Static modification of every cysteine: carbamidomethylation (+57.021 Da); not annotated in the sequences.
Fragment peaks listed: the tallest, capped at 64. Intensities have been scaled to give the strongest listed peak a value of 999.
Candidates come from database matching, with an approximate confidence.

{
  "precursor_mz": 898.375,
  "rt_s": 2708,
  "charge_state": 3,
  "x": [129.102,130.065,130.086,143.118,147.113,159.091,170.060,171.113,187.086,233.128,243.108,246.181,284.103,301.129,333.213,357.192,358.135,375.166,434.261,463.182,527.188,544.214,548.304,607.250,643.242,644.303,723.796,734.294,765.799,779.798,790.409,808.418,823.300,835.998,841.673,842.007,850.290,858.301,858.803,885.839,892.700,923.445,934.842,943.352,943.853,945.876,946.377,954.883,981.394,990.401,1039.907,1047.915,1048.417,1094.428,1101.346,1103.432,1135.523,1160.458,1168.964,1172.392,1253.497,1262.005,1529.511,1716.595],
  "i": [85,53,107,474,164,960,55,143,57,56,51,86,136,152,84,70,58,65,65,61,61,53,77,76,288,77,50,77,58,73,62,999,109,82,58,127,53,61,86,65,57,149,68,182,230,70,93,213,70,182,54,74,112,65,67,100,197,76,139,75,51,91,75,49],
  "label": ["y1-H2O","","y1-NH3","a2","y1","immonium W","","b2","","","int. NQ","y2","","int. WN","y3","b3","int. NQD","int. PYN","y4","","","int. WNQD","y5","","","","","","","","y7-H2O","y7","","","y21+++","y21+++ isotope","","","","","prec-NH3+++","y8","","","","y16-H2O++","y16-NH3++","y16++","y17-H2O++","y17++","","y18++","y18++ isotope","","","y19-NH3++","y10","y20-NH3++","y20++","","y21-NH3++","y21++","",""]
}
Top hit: AVWNQDAPYSDLCPDDPYNTSVK + a calcium ion in place of two protons (+37.947 Da) (site open)
Conf.: fairly high
Other possibilities: -

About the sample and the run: The sample analysed here came from Prevotella intermedia ATCC 25611 = DSM 20706. Recorded for this sample: strain: ATCC 25611. Enzyme: trypsin. MS instrument: Orbitrap Fusion Lumos.